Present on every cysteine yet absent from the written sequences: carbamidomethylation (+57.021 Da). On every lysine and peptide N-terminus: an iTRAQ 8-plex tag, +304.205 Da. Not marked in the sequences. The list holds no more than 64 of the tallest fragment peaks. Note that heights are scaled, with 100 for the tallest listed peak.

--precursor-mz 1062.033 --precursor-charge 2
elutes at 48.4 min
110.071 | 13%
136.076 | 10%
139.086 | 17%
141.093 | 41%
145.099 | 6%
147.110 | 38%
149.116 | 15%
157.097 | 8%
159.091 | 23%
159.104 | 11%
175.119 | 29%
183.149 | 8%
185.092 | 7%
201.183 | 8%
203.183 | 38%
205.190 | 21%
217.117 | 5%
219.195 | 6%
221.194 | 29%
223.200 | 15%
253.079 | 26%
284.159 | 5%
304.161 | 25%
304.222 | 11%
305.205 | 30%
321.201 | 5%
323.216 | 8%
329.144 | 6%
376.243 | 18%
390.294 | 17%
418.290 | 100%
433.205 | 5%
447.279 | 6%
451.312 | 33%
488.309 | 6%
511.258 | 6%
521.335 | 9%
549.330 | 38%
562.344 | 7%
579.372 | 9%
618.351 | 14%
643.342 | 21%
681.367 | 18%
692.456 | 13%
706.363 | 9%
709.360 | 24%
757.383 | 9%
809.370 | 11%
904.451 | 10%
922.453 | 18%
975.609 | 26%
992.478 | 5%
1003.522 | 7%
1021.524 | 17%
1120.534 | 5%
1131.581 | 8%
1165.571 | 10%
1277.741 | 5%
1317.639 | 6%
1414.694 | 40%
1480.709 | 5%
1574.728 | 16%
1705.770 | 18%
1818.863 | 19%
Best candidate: LMCPGEQVFNPIEER
Certainty: near certain
Elemental formula: C85[13C]7H147N24[15N]O28S2; Matched intensity: 40%; Bonds covered: 12 of 14; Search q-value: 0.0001; Species: Penaeus vannamei; Precursor neutral mass: 2122.051 Da; Specificity: one end was not made by the enzyme; Order not shown by the fragments: G5-E6, P11-I12
Peak annotations: 175.119 y1+; 304.161 y2+; 390.294 a1+; 418.290 b1+; 433.205 y3+; 521.335 a2+; 549.330 b2+; 643.342 y5+; 681.367 a3+; 709.360 b3+; 757.383 y6+; 904.451 y7+; 992.478 b6+; 1003.522 y8+; 1120.534 b7+; 1131.581 y9+; 1317.639 y11+; 1414.694 y12+; 1480.709 b10+; 1574.728 y13+; 1705.770 y14+

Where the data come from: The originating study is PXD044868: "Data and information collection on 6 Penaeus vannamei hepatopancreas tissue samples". Species sampled: Penaeus vannamei. Experimental condition: material: hepatopancreas; treatment: white spot syndrome virus infection; time: 12 h post infection. Enzyme used for proteolysis: trypsin. Run on Q Exactive HF.